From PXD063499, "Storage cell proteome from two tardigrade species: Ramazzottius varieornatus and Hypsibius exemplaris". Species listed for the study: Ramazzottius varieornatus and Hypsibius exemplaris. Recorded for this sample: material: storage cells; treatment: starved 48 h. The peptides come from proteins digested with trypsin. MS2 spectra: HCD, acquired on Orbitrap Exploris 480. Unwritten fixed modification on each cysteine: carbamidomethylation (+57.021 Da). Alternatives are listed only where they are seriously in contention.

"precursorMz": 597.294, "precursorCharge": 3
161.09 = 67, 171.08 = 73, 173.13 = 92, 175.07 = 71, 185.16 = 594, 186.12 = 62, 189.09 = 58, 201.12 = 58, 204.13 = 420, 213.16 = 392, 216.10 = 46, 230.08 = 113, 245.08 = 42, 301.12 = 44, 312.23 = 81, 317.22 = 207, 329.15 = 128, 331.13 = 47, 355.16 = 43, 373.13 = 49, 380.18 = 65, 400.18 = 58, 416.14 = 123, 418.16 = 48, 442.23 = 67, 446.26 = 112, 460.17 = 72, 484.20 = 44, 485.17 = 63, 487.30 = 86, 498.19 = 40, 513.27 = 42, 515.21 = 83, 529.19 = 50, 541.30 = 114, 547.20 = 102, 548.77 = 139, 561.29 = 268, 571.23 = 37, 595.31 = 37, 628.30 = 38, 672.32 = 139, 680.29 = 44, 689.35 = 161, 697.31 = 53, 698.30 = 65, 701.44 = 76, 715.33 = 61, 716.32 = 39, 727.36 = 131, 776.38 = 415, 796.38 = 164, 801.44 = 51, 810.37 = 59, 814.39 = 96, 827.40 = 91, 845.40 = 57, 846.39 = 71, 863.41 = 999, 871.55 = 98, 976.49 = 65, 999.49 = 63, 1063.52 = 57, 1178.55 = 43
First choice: VLVNDADSLSSQDEIGK
Confidence: probable, 90%
Modifications: none
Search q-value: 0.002
From protein: Nose resistant-to-fluoxetine protein N-terminal domain-containing protein (RvY_12637-1, A0A1D1VPD8)
Residues: 157-173
Organism: Ramazzottius varieornatus
Observed mass: 1788.860 Da
Order not shown by the fragments: V1-L2, N4-D5, G16-K17
Ion assignments: {"204.13": "y2", "317.22": "y3", "446.26": "y4", "561.29": "y5", "689.35": "y6", "776.38": "y7", "863.41": "y8", "976.49": "y9", "1063.52": "y10", "1178.55": "y11", "213.16": "b2", "312.23": "b3", "541.30": "b5", "727.36": "b7", "814.39": "b8", "186.12": "y2-H2O", "672.32": "y6-NH3", "380.18": "y7-NH3(2+)", "845.40": "y8-H2O", "846.39": "y8-NH3", "595.31": "b6-NH3", "796.38": "b8-H2O", "185.16": "a2", "173.13": "int(SL-CO)", "175.07": "int(SS)", "201.12": "int(SL)", "216.10": "int(SQ)", "230.08": "int(ND)", "245.08": "int(DE)", "301.12": "int(NDA)", "329.15": "int(VND)", "331.13": "int(SQD)", "400.18": "int(VNDA)", "416.14": "int(NDAD)", "418.16": "int(SSQD)", "442.23": "int(LVND)", "460.17": "int(SQDE)"}